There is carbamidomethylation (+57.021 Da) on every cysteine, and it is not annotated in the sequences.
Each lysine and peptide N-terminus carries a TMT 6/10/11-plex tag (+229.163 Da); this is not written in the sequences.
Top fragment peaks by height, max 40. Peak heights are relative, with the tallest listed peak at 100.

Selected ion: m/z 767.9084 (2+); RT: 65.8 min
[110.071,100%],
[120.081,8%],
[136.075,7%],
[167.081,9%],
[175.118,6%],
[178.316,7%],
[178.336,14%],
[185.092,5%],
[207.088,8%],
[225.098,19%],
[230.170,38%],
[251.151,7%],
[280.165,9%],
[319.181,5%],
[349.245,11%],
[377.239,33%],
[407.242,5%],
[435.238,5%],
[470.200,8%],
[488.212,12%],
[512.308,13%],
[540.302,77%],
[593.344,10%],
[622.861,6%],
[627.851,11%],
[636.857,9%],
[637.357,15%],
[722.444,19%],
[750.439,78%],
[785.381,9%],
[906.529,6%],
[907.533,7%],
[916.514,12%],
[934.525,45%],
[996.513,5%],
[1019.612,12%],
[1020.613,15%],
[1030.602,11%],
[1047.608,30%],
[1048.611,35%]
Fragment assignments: 488.212: y5; 785.381: y8 +PSL; 377.239: b1 +F; 540.302: b2 +Y; 637.357: b3 +P; 750.439: b4 +I; 934.525: b6 +PS; 1047.608: b7 +L; 470.200: y5-H2O; 916.514: b6-H2O; 349.245: a1; 512.308: a2; 722.444: a4; 906.529: a6; 1019.612: a7; 167.081: int. PS-H2O; 185.092: int. PS; 207.088: int. HS-H2O; 225.098: int. HS; 251.151: int. LH; 435.238: int. PSLH; 110.071: Imm-H; 120.081: Imm-F; 136.075: Imm-Y; 230.170: intact tag; 1020.613: a7 M+1; 1048.611: b7 M+1
Assignment: FYPIPSLHSTGS 0.99
Modified residues: only the fixed ones
Elemental formula: C69[13C]4H108N15[15N]O20
Calculated monoisotopic mass: 1533.8030 Da
Precursor error: -0.5 ppm
Explained intensity: 86%
Bonds covered: 6 of 11
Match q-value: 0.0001
Protein: STE20-like serine/threonine-protein kinase (SLK, Q9H2G2)
Residues: 1224-1235
Taxon: Homo sapiens
Neutral mass: 1533.802 Da
Order not fixed by the main ion series: P5-S6, H8-S12

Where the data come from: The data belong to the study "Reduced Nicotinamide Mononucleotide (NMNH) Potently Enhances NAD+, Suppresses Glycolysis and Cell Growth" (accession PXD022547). The biological material was derived from Homo sapiens. The protease here was trypsin. Acquisition: HCD on Orbitrap Fusion Lumos.